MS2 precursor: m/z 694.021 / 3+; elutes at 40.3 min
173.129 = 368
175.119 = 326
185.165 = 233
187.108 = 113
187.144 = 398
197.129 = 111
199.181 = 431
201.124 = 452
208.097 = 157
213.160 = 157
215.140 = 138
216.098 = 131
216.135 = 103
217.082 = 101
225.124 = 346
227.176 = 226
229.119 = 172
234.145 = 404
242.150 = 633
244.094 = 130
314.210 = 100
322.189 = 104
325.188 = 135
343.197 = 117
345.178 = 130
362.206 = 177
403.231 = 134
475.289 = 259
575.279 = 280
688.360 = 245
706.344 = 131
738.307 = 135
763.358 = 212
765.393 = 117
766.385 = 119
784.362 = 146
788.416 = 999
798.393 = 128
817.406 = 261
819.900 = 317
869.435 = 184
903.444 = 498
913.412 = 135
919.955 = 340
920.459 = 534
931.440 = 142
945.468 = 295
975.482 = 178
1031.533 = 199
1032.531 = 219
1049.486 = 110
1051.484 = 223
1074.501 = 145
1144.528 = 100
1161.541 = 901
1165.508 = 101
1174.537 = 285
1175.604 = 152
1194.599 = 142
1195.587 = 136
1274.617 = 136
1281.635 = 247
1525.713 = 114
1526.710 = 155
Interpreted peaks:
m/z 216.14: y2-H2O
m/z 225.12: b2-NH3
m/z 234.15: y2
m/z 242.15: b2
m/z 314.21: internal TVL
m/z 325.19: b3-H2O
m/z 343.20: b3
m/z 345.18: y3-NH3
m/z 362.21: y3
m/z 475.29: y4
m/z 763.36: y13 2+
m/z 788.42: y7
m/z 819.90: y14 2+
m/z 869.44: y15 2+
m/z 903.44: y8
m/z 919.96: y16 2+
m/z 920.46: y16 2+ M+1
m/z 975.48: y17-NH3 2+
m/z 1031.53: y9
m/z 1032.53: y9 M+1
m/z 1194.60: y10
m/z 1274.62: b11-H2O
m/z 1281.64: y11
m/z 1525.71: y13
m/z 1526.71: y13 M+1
Best candidate: LQTVLDESYKDPTN(+0.98)LQSK
Posterior probability: 95%
Elemental formula: C90H146N22O34
Share of listed intensity explained: 46%
Bond coverage: 12 of 17
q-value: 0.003
Precursor neutral mass: 2079.041 Da
Residues whose order the peaks leave open: L1-Q2, D6-E7, P12-N14, S17-K18

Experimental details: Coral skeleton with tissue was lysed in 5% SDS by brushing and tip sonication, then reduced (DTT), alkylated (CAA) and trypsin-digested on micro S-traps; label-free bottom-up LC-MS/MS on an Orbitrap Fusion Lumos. Conditions of this sample: organism: Pseudodiploria clivosa; material: coral nubbin (tissue with skeleton). Proteolysis: trypsin. The instrument used was Orbitrap Fusion Lumos.